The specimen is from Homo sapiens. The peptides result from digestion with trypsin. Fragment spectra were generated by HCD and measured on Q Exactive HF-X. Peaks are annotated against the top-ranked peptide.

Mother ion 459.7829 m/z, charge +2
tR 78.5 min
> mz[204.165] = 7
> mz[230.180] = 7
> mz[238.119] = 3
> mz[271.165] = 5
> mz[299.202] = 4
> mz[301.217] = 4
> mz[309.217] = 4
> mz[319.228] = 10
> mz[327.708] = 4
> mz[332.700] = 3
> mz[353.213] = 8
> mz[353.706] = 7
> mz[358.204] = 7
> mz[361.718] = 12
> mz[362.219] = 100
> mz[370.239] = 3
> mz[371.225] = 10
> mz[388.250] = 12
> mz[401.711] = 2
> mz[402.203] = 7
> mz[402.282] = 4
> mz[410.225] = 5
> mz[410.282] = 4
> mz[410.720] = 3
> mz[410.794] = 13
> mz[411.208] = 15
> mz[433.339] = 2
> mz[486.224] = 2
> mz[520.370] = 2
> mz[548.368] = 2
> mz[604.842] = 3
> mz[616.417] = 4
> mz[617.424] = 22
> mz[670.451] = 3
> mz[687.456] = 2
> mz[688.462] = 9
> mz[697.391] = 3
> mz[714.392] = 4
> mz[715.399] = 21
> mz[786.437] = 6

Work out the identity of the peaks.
{"y3": 319.23, "y4": 486.22, "y6": 715.40, "y6++": 358.20, "y7": 786.44, "b2": 204.17, "b3": 301.22, "b4": 433.34, "b6": 697.39, "y4-H3PO4": 388.25, "y5-H3PO4": 520.37, "y6-H3PO4": 617.42, "y6-H3PO4++": 309.22, "y7-H3PO4": 688.46, "b7-H3PO4": 670.45, "parent-H3PO4++": 410.79}

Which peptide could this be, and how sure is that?
K[+4.0251]APK[+4.0251]S[+79.9663]PAK[+4.0251]
Conf.: confident, 99%

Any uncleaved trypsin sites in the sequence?
The peptide contains none.

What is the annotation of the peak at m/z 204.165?
The ion b2 gives the peak at m/z 204.165; it corresponds to the first 2 residues (KA), charge 1+.

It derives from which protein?
Histone H1.4 (H1-4, P10412), residues 183 to 190.